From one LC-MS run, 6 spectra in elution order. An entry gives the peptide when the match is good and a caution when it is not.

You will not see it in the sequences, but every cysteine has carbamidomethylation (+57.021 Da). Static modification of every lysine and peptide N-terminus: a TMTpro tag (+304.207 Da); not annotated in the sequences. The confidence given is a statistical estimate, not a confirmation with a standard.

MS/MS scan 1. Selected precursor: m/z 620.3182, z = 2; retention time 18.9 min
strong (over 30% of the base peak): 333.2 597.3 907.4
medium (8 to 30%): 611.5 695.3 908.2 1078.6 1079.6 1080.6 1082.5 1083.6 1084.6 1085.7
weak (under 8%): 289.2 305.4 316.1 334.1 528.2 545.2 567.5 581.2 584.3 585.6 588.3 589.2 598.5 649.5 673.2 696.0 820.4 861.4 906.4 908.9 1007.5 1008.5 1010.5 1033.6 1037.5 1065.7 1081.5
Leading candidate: S[Formyl]FQPDTGR (probable)
Mass error: +0.2 ppm
Fragment annotation: 907.4 b5, 333.2 y3, 695.3 b3, 611.5 parent-H2O++, 545.2 y5, 1008.5 b6, 528.2 y5-NH3, 673.2 y6, 1037.5 a7, 316.1 y3-NH3

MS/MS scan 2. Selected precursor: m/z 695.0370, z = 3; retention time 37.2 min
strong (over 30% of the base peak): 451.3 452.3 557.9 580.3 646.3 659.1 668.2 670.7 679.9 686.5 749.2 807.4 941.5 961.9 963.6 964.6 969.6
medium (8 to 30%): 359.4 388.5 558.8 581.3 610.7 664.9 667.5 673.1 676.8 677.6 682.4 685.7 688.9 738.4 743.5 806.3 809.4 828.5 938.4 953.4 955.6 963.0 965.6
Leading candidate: SLS[Formyl]EGYPTAQHEK (possible) / S[Formyl]LSEGYPTAQHEK (possible)
Positional isomers that this scan does not fully resolve.
Protein's organism: Mus musculus
Fragment annotation, taking the likeliest candidate: 451.3 y1, 580.3 y2, 969.6 b6, 668.2 y9++, 557.9 y7++, 452.3 y1 iso1, 749.2 b4, 806.3 b5, 828.5 y4-NH3, 743.5 b11-H2O++, 359.4 y3++, 581.3 y2 iso1

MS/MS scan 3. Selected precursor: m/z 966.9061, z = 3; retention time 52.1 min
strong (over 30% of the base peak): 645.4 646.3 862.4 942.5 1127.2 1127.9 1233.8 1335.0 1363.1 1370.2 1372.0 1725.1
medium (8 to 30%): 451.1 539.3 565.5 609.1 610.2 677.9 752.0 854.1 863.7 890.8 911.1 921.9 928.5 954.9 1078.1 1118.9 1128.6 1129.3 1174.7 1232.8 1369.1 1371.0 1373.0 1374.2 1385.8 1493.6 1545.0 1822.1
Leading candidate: EGNHKPGTDYLKPPK picked at isotope +1 (confident)
Protein's organism: Mus musculus
Fragment annotation: 645.4 y3, 1127.2 b12++, 862.4 y10++, 646.3 y3 iso1, 451.1 y1, 1232.8 y14++, 1174.7 b5, 539.3 y4++, 677.9 y6++, 911.1 b11++, 752.0 b12+++

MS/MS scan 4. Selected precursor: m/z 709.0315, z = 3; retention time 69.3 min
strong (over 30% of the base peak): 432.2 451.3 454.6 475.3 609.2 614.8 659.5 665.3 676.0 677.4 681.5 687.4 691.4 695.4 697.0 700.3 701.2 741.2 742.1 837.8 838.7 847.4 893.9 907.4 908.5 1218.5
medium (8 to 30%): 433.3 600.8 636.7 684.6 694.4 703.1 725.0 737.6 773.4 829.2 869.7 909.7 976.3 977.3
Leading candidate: SPAVFTPTDEETIQER picked at isotope +1 (unlikely)
Fragment annotation: 609.2 y10++, 659.5 b4, 432.2 y3, 907.4 b6, 703.1 parent-H2O+++, 600.8 y10-NH3++ or y10-H2O++

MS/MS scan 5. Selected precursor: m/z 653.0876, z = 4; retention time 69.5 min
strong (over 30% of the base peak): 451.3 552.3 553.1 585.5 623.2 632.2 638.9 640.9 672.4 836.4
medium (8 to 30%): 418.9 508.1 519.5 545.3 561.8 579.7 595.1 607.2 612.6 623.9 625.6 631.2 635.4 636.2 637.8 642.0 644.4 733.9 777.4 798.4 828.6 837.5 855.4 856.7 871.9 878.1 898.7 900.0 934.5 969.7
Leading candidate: no confident match

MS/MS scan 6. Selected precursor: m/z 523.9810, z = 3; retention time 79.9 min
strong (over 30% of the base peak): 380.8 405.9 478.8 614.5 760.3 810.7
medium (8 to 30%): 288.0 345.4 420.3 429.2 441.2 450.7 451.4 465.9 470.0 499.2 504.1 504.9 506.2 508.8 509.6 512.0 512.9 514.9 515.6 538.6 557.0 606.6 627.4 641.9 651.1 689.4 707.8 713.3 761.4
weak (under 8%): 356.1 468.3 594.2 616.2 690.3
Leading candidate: VAVDAPVS[Dehydrated]SVALR (possible) / VAVDAPVSS[Dehydrated]VALR (unlikely)
Positional isomers that this scan does not fully resolve.
Protein's organism: Mus musculus
Fragment annotation, taking the likeliest candidate: 405.9 y8++, 810.7 y8, 760.3 b5, 478.8 b7++, 380.8 b5++, 614.5 y6, 761.4 b5 iso1, 429.2 b6++, 606.6 b10++, 689.4 b4, 441.2 y9++ or y4-NH3, 713.3 y7, 557.0 b9++, 641.9 b11++, 499.2 y10++, 690.3 b4 iso1

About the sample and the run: Taxon: Mus musculus. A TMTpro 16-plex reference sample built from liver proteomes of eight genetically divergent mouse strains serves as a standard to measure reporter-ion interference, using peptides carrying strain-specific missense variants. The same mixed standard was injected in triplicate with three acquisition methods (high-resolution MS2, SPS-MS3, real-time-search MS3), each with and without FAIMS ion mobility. Experimental condition: material: liver; mixed channels: liver from 8 mouse strains (129S1/SvImJ, A/J, C57BL/6J, CAST/EiJ, NOD/ShiLtJ, NZO/HlLtJ, PWK/PhJ, WSB/EiJ). Proteolysis: trypsin. Instrument: Orbitrap Eclipse (fragmentation by CID). Fragment m/z values are accurate only to about 0.5.